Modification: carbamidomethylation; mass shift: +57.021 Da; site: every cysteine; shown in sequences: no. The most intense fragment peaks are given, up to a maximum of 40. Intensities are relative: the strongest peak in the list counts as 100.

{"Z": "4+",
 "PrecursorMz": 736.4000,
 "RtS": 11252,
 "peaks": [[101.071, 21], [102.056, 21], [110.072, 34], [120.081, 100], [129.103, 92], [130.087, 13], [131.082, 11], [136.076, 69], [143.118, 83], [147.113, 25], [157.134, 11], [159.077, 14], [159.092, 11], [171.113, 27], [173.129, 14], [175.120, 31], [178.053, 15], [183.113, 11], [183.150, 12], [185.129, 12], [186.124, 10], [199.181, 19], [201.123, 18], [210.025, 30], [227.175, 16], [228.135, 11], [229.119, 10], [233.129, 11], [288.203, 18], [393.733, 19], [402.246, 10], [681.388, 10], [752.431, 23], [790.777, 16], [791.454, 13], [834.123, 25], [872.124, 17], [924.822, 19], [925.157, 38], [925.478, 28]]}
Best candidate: GLGTDEDTLIEILASRTNKEIRDINR (0.90)
Mods: none; Chemical formula: C123H212N38O45; Precursor error: +8.2 ppm; Bonds covered: 8 of 25; Taxon: Homo sapiens; Order not shown by the fragments: G1-L2, D5-E6, T8-E20, I21-D23, I24-N25
Ions assigned: [(143.118, "a(2)"), (925.157, "y(24)+++ iso1"), (175.120, "y(1)"), (171.113, "b(2)"), (752.431, "y(19)+++"), (102.056, "imm E"), (393.733, "y(6)++"), (924.822, "y(24)+++"), (872.124, "y(22)+++"), (790.777, "y(20)+++"), (228.135, "b(3)"), (402.246, "y(3)")]

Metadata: The sample was sourced from Homo sapiens. Sample details: material: peripheral blood mononuclear cells; treatment: inflammatory stimulation; extract: cytoplasmic protein fraction; method: Q Exactive, shotgun LC-MS/MS. Proteins were proteolysed with trypsin. Fragmentation technique: HCD.